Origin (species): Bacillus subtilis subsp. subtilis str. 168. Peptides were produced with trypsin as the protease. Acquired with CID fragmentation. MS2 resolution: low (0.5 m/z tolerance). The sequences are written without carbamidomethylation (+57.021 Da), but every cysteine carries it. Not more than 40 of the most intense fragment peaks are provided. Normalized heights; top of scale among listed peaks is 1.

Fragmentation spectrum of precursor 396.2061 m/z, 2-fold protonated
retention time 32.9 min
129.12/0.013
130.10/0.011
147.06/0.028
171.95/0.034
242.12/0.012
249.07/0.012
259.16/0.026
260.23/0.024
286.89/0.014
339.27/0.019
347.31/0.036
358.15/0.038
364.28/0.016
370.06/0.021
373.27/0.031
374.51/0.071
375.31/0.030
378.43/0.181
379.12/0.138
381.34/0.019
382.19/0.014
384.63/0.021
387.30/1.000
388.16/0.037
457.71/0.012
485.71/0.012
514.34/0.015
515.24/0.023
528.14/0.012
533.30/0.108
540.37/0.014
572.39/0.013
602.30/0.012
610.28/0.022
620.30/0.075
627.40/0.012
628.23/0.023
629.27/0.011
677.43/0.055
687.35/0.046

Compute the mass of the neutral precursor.
790.398 Da. Working: subtract the proton mass 1.00728 from the m/z, then multiply by 2.

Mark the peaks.
147.06 y1+
171.95 b2+
259.16 b3+
347.31 y3+
387.30 precursor-H2O++
533.30 y4+
620.30 y5+
628.23 b6-NH3+
629.27 b6-NH3+ 13C
677.43 y6+

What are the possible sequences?
NGSWSLK (confidence 99%)

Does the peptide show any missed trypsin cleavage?
No missed sites.

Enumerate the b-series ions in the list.
b2 and b3.

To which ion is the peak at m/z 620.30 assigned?
That peak, m/z 620.30, is y5+: the last 5 residues (SWSLK), charge 1+.

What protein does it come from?
Dihydroorotase (pyrC, P25995), residues 341 to 347.